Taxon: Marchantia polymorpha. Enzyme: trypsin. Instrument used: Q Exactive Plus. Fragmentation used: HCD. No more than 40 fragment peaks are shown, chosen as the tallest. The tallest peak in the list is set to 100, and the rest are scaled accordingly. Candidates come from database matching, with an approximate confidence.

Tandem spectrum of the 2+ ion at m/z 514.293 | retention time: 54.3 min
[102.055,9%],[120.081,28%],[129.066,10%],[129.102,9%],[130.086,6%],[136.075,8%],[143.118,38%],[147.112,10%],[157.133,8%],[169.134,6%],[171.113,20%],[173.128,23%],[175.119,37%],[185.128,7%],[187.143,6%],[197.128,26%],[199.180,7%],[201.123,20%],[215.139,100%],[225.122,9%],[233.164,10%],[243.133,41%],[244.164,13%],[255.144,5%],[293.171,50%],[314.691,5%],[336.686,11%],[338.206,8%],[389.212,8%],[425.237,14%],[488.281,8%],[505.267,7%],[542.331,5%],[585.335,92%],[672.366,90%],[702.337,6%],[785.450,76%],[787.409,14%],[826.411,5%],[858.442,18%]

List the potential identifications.
1. EIISPVVDR | almost certain, 99%

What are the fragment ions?
y1	175.12
y3	389.21
y4	488.28
y5	585.34
y5 2+	293.17
y6	672.37
y6 2+	336.69
y7	785.45
b2	243.13
b2-H2O	225.12
b3-H2O	338.21
b4-H2O	425.24
a1	102.06
a2	215.14
int(PV-CO)	169.13
int(IS-CO)	173.13
int(PV)	197.13
int(IS)	201.12